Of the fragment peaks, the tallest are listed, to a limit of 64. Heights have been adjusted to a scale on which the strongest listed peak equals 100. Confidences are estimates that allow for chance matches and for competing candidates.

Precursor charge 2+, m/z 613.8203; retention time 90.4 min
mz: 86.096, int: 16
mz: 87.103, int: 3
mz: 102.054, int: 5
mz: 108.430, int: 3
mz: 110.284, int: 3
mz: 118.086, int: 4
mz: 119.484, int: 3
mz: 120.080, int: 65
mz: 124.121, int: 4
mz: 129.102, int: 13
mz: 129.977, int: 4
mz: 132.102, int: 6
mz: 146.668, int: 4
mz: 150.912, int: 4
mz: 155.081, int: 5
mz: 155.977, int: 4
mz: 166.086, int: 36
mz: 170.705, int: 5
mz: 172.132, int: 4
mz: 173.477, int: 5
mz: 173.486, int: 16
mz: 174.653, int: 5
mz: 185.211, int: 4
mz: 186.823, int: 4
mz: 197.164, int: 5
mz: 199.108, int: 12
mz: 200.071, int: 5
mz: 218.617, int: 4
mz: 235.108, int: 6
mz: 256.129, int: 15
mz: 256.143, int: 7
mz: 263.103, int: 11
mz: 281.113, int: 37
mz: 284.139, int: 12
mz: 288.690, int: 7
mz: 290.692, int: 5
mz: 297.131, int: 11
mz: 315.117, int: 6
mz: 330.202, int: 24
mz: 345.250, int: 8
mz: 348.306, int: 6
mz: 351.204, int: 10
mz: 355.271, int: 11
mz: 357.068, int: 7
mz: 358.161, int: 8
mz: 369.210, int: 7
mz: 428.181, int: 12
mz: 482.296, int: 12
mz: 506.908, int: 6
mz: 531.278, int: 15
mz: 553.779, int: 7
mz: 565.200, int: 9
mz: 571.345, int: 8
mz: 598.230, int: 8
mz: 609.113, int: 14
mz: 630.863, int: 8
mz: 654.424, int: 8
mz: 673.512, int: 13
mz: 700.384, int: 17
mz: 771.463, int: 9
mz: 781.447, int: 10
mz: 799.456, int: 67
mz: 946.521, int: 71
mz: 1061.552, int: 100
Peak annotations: {"166.086": "y1", "281.113": "y2", "428.181": "y3", "355.271": "b3", "571.345": "b5", "700.384": "b6", "799.456": "b7", "946.521": "b8", "1061.552": "b9", "531.278": "b9^2", "263.103": "y2-18", "781.447": "b7-18", "771.463": "a7", "358.161": "internal EEV", "86.096": "immonium L/I", "102.054": "immonium E", "120.080": "immonium F"}
Sequence: KLLSEEVFDF
Posterior probability: 0.99
PTMs: none | Chemical formula: C58H87N11O18 | Calculated monoisotopic mass: 1225.6231 Da | Precursor error: +2.4 ppm | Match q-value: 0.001 | Protein's organism: Homo sapiens | Measured neutral mass: 1225.626 Da

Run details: Organism of origin: Homo sapiens. Protease digestion: not performed. Analysis was carried out on Orbitrap Fusion.